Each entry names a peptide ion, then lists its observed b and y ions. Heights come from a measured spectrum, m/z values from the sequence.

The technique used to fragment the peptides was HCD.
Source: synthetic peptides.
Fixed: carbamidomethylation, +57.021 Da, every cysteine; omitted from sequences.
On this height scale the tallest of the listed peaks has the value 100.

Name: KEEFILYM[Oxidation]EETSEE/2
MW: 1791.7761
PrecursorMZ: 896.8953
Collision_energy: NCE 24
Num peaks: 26
148.060 15 y(1)
258.145 5 b(2)
277.103 20 y(2)
364.135 28 y(3)
387.187 11 b(3)
465.183 26 y(4)
534.256 16 b(4)
535.765 2 b(8)^2
594.225 11 y(5)
600.286 5 b(9)^2
647.340 100 b(5)
664.808 9 b(10)^2
715.331 15 b(11)^2
723.268 21 y(6)
760.424 98 b(6)
823.369 15 b(13)^2
870.303 32 y(7)
923.487 63 b(7)
1033.367 37 y(8)
1070.523 21 b(8)
1146.451 24 y(9)
1199.565 12 b(9)
1259.535 5 y(10)
1328.608 20 b(10)
1429.656 15 b(11)
1516.688 6 b(12)

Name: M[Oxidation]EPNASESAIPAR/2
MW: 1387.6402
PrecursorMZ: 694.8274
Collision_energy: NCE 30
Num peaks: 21
175.119 5 y(1)
246.156 2 y(2)
277.085 28 b(2)
343.209 64 y(3)
374.138 3 b(3)
456.293 10 y(4)
488.181 2 b(4)
527.330 8 y(5)
556.788 100 y(11)^2
559.218 8 b(5)
614.362 21 y(6)
646.250 2 b(6)
743.405 16 y(7)
775.293 2 b(7)
830.437 38 y(8)
901.474 24 y(9)
933.362 2 b(9)
1015.517 13 y(10)
1046.446 4 b(10)
1112.569 92 y(11)
1241.612 3 y(12)

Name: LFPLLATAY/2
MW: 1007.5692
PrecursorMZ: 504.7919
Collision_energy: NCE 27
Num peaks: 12
182.081 100 y(1)
253.118 33 y(2)
261.160 23 b(2)
354.166 9 y(3)
358.213 6 b(3)
425.203 8 y(4)
471.297 8 b(4)
584.381 8 b(5)
655.418 13 b(6)
748.424 16 y(7)
756.465 5 b(7)
827.503 4 b(8)

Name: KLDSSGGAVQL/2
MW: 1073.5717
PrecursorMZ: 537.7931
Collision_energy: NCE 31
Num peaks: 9
132.102 20 y(1)
260.160 13 y(2)
357.213 4 b(3)
358.682 6 b(8)^2
531.277 3 b(5)
645.320 15 b(7)
716.357 100 b(8)
815.426 57 b(9)
943.484 15 b(10)

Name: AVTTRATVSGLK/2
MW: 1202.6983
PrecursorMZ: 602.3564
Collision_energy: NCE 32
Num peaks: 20
147.113 68 y(1)
171.113 17 b(2)
260.197 18 y(2)
317.218 17 y(3)
404.250 21 y(4)
466.780 3 y(9)^2
503.319 5 y(5)
517.304 16 y(10)^2
529.304 3 b(11)^2
529.309 3 b(5)
566.838 3 y(11)^2
604.366 3 y(6)
675.404 8 y(7)
701.394 10 b(7)
800.462 20 b(8)
887.495 21 b(9)
932.552 5 y(9)
944.516 100 b(10)
1033.600 22 y(10)
1057.600 64 b(11)

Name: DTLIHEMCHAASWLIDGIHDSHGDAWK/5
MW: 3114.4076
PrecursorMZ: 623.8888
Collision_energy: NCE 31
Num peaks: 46
147.113 8 y(1)
217.082 5 b(2)
330.166 7 b(3)
333.192 5 y(2)
351.490 5 y(9)^3
357.172 1 y(6)^2
400.688 8 y(7)^2
404.229 7 y(3)
408.191 12 y(11)^3
443.250 3 b(4)
446.534 6 y(12)^3
458.201 1 y(8)^2
484.229 6 y(13)^3
518.227 3 b(13)^3
519.256 2 y(4)
521.923 2 y(14)^3
526.731 31 y(9)^2
569.244 6 b(9)^2
576.278 8 y(5)
580.309 3 b(5)
583.273 4 y(10)^2
604.763 10 b(10)^2
611.784 35 y(11)^2
640.282 20 b(11)^2
669.297 100 y(12)^2
683.798 31 b(12)^2
709.352 3 b(6)
713.337 3 y(6)
725.839 48 y(13)^2
759.348 1 y(20)^3
772.689 1 b(20)^3
776.837 16 b(13)^2
782.381 8 y(14)^2
800.369 4 y(7)
833.379 16 b(14)^2
840.392 2 b(7)
846.043 2 y(22)^3
875.421 2 y(15)^2
891.729 1 y(23)^3
915.396 8 y(8)
918.937 2 y(16)^2
954.455 2 y(17)^2
975.945 2 b(17)^2
1000.423 3 b(8)
1052.454 5 y(9)
1366.588 1 b(12)

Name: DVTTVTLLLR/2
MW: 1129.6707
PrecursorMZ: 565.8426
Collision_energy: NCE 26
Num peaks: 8
215.103 24 b(2)
316.150 22 b(3)
401.287 20 y(3)
458.795 21 y(8)^2
615.419 83 y(5)
714.487 54 y(6)
815.535 54 y(7)
916.583 100 y(8)

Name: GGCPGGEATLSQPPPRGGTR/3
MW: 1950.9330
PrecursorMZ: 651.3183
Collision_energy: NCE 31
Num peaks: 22
115.050 3 b(2)
175.119 1 y(1)
275.081 17 b(3)
370.712 1 y(7)^2
372.134 1 b(4)
390.210 1 y(4)
419.238 7 y(8)^2
429.155 1 b(5)
483.267 2 y(9)^2
486.177 1 b(6)
526.783 7 y(10)^2
583.325 7 y(11)^2
615.219 1 b(7)
633.849 15 y(12)^2
669.368 23 y(13)^2
686.256 1 b(8)
733.889 7 y(14)^2
762.400 15 y(15)^2
790.911 27 y(16)^2
837.469 2 y(8)
839.437 100 y(17)^2
919.452 1 y(18)^2

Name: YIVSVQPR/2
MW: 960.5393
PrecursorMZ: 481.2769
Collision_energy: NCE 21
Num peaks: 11
272.172 3 y(2)
277.155 50 b(2)
343.203 5 y(6)^2
376.223 9 b(3)
399.745 3 y(7)^2
400.230 6 y(3)
463.255 4 b(4)
499.299 7 y(4)
586.331 35 y(5)
685.399 100 y(6)
798.483 3 y(7)

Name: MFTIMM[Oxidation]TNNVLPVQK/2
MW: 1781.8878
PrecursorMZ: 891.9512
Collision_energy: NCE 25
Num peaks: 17
147.113 4 y(1)
275.171 8 y(2)
279.116 4 b(2)
374.240 2 y(3)
380.164 9 b(3)
471.293 100 y(4)
493.248 2 b(4)
584.377 22 y(5)
752.897 3 y(13)^2
771.324 3 b(6)
911.531 6 y(8)
1012.579 12 y(9)
1159.614 11 y(10)
1199.526 10 b(10)
1290.654 16 y(11)
1312.610 11 b(11)
1403.739 3 y(12)

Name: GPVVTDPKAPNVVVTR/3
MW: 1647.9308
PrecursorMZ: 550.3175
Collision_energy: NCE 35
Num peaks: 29
155.081 72 b(2)
175.119 7 y(1)
237.655 1 y(4)^2
254.150 45 b(3)
276.167 4 y(2)
353.218 6 b(4)
375.235 11 y(3)
392.737 10 y(7)^2
428.256 4 y(8)^2
454.266 2 b(5)
474.303 17 y(4)
492.303 11 y(9)^2
538.790 1 b(11)^2
540.830 100 y(10)^2
569.293 2 b(6)
573.372 7 y(5)
598.343 4 y(11)^2
648.867 11 y(12)^2
687.415 7 y(6)
698.401 23 y(13)^2
747.936 12 y(14)^2
784.468 88 y(7)
855.505 51 y(8)
865.478 2 b(9)
983.600 6 y(9)
1076.573 1 b(11)
1080.652 11 y(10)
1195.679 2 y(11)
1296.727 1 y(12)

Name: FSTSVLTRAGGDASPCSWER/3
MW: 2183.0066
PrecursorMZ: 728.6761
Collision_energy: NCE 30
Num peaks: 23
175.119 20 y(1)
235.108 44 b(2)
369.155 7 y(5)^2
417.682 65 y(6)^2
423.187 6 b(4)
461.198 13 y(7)^2
490.241 6 y(3)
522.256 6 b(5)
577.273 22 y(4)
724.820 13 y(13)^2
737.304 17 y(5)
775.344 44 y(14)^2
831.886 100 y(15)^2
834.356 96 y(6)
881.420 44 y(16)^2
892.489 36 b(8)
921.388 18 y(7)
924.937 64 y(17)^2
975.460 69 y(18)^2
992.425 23 y(8)
1018.976 29 y(19)^2
1221.495 7 y(11)
1292.532 7 y(12)